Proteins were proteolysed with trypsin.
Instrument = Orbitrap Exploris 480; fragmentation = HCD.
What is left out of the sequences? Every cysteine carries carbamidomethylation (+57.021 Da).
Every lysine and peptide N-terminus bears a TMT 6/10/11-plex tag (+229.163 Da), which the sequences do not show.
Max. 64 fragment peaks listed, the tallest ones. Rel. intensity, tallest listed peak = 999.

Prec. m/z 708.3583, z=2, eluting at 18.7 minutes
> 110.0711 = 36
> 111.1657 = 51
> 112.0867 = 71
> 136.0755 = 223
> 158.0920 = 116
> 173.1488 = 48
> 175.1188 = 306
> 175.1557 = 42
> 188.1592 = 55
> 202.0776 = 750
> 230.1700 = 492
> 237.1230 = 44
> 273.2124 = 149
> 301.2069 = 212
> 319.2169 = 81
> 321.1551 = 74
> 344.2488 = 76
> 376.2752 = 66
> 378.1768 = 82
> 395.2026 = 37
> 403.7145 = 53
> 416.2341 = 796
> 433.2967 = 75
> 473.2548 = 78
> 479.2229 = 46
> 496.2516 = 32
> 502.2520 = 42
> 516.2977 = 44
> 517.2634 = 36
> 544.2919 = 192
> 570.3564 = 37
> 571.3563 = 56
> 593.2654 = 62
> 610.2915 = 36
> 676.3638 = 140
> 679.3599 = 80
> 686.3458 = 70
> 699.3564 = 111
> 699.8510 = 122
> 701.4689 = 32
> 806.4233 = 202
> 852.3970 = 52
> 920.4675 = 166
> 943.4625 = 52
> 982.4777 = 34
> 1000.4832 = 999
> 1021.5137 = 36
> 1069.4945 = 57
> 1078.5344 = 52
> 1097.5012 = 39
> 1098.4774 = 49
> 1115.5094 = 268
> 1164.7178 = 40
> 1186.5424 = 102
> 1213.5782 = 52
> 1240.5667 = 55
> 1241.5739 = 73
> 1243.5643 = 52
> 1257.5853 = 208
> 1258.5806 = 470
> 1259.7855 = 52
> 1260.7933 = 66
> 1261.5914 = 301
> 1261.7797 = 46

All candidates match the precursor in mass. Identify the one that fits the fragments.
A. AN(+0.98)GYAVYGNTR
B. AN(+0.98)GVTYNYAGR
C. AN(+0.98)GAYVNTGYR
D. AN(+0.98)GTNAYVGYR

C.

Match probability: 0.99
Assigned peaks: y9 1000.4832, b2 416.2341, cleaved tag 230.1700, y1 175.1188, y10 1115.5094, Y immonium 136.0755, b1 301.2069, b6 806.4233, b4 544.2919, b7 920.4675, a1 273.2124, prec-NH3++ 699.8510, y1-NH3 158.0920, prec-H2O++ 699.3564, y3-NH3 378.1768, b3 473.2548, y2-NH3 321.1551, R-NH3 immonium 112.0867, y5-NH3 593.2654, b9 1078.5344, y8 943.4625, y10-NH3 1098.4774, y4-NH3 479.2229, a4 516.2977, y10-H2O 1097.5012, y3 395.2026, y5 610.2915, b8 1021.5137, y9-H2O 982.4777, y4 496.2516